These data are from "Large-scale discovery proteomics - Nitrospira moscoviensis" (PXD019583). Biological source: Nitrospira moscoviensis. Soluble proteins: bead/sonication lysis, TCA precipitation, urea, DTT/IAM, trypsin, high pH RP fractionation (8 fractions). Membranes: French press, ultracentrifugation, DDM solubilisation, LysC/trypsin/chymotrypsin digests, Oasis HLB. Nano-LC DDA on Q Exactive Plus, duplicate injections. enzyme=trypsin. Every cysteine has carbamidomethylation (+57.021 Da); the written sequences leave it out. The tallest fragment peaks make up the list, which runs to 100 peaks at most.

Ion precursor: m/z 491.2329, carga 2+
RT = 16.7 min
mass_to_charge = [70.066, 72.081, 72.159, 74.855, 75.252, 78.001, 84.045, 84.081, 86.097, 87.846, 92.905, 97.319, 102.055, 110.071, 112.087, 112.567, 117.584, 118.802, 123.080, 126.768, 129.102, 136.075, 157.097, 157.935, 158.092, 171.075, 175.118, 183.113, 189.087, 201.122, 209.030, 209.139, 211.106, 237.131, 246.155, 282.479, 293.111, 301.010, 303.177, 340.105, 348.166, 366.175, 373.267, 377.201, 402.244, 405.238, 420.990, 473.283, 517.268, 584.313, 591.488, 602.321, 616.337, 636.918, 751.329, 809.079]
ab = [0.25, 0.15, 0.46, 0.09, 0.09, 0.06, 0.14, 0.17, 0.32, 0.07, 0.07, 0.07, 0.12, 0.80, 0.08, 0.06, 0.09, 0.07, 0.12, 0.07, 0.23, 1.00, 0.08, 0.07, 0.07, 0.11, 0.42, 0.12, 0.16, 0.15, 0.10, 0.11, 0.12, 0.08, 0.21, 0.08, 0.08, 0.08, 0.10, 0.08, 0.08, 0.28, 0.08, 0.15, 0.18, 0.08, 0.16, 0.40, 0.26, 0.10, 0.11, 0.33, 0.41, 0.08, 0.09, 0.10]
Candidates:
#1 ESYEAVQR - high, 99%
Modifications: none; Chemical formula: C41H64N12O16; Theoretical neutral mass: 980.4563 Da; Error: -5.2 ppm; Intensity explained: 33%; Bond coverage: 5 of 7; Protein match: Adenylosuccinate lyase (purB, A0A0K2G9V1); Residues the ladder does not order: E1-Y3
Peak assignments:
72.08 → immonium V
84.05 → immonium E-H2O
102.06 → a1
112.09 → immonium R-NH3
136.08 → immonium Y
158.09 → y1-NH3
175.12 → y1
189.09 → a2
303.18 → y2
402.24 → y3
473.28 → y4
584.31 → y5-H2O
602.32 → y5